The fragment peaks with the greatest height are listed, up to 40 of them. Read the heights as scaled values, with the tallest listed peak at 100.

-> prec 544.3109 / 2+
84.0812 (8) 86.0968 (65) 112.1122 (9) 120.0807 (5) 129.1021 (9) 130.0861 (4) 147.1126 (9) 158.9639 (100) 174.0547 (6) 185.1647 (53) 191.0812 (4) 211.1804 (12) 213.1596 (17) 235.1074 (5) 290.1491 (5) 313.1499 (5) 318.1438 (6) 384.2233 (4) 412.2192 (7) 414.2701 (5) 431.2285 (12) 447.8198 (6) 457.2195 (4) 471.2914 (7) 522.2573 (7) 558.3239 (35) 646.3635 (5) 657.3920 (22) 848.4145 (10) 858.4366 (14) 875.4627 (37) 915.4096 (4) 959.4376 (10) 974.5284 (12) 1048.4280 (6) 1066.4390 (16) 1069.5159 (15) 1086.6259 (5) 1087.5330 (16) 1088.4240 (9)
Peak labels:
* 147.11 = y1 +K
* 414.27 = y4 +PAV
* 471.29 = y5 +G
* 558.32 = y6 +S
* 657.39 = y7 +V
* 875.46 = y8 +W(diox)
* 974.53 = y9 +V
* 213.16 = b2 +IV
* 431.23 = b3 +W(diox)
* 129.10 = y1-18
* 130.09 = y1-17
* 858.44 = y8-17
* 185.16 = a2
* 290.15 = int. VW(diox)-28
* 313.15 = int. SGPA
* 318.14 = int. VW(diox)
* 84.08 = imm K-17
* 86.10 = imm L/I
Top hit: IVW(diox)VSGPAVK
Estimated probability: 90%
Mods: dioxidation on W3
Molecular formula: C51H82N12O14
Monoisotopic mass: 1086.6073 Da
Error: -0.1 ppm
Explained intensity: 55%
From protein: A-type ATP synthase subunit A (atpA, A0A060HN08)
Protein positions: 7-16
Order taken from the database: P7-V9

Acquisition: The sample was taken from Nitrososphaera viennensis EN76. The enzyme used for digestion was trypsin. The experiment used Q Exactive HF as its mass spectrometer. Multiply charged fragments may be listed at their singly charged m/z, since the data were charge-deconvoluted.